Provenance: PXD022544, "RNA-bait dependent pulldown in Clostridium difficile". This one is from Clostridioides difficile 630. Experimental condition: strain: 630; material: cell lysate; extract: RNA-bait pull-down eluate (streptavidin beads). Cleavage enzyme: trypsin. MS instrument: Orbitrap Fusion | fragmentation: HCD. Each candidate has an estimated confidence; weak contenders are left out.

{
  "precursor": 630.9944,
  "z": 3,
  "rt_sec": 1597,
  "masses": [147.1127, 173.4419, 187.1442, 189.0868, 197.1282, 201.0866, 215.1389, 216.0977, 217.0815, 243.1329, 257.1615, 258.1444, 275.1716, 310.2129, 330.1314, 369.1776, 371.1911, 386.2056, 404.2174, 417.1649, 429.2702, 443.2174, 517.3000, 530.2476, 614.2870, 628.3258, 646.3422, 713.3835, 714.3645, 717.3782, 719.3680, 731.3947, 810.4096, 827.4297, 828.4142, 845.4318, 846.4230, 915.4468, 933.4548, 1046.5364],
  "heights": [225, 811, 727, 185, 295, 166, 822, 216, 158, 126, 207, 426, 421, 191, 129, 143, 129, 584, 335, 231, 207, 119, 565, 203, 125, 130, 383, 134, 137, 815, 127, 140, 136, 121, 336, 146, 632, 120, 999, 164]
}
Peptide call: ITITSNTNLSEAEIEQK
Match confidence: very strong, 99%
Not ruled out: nothing close
Modified residues: none; Matched intensity: 87%; Backbone bonds with an ion: 12 of 16; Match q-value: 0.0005
Ion assignments: y1+ at 147.1127 | a2+ at 187.1442 | TS internal at 189.0868 | b2-H2O+ at 197.1282 | EA internal at 201.0866 | b2+ at 215.1389 | NT internal at 216.0977 | SE internal at 217.0815 | EI internal at 243.1329 | y2-H2O+ at 257.1615 | y2-NH3+ at 258.1444 | y2+ at 275.1716 | b3-H2O+ at 310.2129 | EAE internal at 330.1314 | IEQ internal at 371.1911 | y3-H2O+ at 386.2056 | y3+ at 404.2174 | SEAE internal at 417.1649 | b4+ at 429.2702 | EAEI internal at 443.2174 | y4+ at 517.3000 | y5-H2O+ at 628.3258 | y5+ at 646.3422 | b7-H2O+ at 713.3835 | b7-NH3+ at 714.3645 | y6+ at 717.3782 | b7+ at 731.3947 | b8-H2O+ at 827.4297 | b8-NH3+ at 828.4142 | b8+ at 845.4318 | y7+ at 846.4230 | y8-H2O+ at 915.4468 | y8+ at 933.4548 | y9+ at 1046.5364